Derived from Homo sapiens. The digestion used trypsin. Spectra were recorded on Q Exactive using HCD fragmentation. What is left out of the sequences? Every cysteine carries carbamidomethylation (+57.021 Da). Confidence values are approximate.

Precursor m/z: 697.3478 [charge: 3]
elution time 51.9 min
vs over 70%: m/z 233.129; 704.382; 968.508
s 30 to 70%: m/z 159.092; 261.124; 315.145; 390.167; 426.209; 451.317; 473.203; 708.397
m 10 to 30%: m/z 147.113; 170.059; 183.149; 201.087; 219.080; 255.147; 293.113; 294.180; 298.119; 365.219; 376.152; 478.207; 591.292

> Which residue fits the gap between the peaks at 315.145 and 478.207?
The residue mass of tyrosine (Y) is 163.063, which matches the gap of 163.062.

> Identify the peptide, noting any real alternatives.
WQYLLM[Oxidation]AAEPYETIAFK
ID confidence: near certain
Could also be: none found

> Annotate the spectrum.
147.113: y1
294.180: y2
365.219: y3
708.397: y6
968.508: y8
315.145: b2
478.207: b3
591.292: b4
704.382: b5
298.119: b2-NH3
201.087: AE internal
219.080: M[Oxidation]A internal
233.129: PY-CO internal
261.124: PY internal
293.113: YE internal
390.167: EPY internal
159.092: imm(W)

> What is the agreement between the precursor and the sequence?
The error is -0.7 ppm, given a calculated m/z of 697.3483.

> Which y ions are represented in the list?
y1, y2, y3, y6 and y8.

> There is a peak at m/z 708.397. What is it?
Peak at m/z 708.397, assigned y6: the last 6 residues (ETIAFK), charge 1+.